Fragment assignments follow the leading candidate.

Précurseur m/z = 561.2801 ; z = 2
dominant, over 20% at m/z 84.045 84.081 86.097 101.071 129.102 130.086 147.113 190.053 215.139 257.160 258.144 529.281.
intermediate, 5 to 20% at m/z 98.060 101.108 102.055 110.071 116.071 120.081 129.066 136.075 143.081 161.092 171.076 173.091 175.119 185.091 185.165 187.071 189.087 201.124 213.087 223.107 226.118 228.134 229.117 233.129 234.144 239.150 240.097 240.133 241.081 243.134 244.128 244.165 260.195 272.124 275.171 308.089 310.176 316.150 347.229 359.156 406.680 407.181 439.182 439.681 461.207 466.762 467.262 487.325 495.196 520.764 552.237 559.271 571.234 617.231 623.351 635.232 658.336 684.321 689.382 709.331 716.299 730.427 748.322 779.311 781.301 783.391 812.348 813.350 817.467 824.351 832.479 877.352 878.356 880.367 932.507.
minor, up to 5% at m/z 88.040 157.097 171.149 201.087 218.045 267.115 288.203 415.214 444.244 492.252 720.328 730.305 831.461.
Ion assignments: y1 147.113, y2 275.171, y4 487.325, y4^2 244.165, y6 689.382, y7 817.467, y8 932.507, y8^2 466.762, b1 190.053, b5 635.232, b6 748.322, y1-H2O 129.102, y1-NH3 130.086, y2-H2O 257.160, y2-NH3 258.144, b2-CH4SO 241.081, b5-CH4SO 571.234, b5-H2O 617.231, b6-CH4SO 684.321, b6-H2O 730.305, b7-CH4SO 783.391, parent-CH4SO^2 529.281, int(SDL) 316.150, int(KSDL) 444.244, imm Q-NH3 84.045, imm K-NH3 84.081, imm L/I 86.097, imm D 88.040, imm Q 101.071, imm K 101.108, y8^2 iso1 467.262
Best candidate: [+42.0106]-M[+15.9949]DKSDLVQK (confident, 99%)
Modified residues: acetylation on the N-terminus and oxidation on M1; Molecular formula: C46H80N12O18S; Precursor error: +2.0 ppm; Matched intensity: 53%; Stretches of unproven order: S4-D5

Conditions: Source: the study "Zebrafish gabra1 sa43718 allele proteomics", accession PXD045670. The specimen is from Danio rerio. Sample details: material: whole brain homogenate. Digestion enzyme: trypsin. For these measurements the instrument was Q Exactive.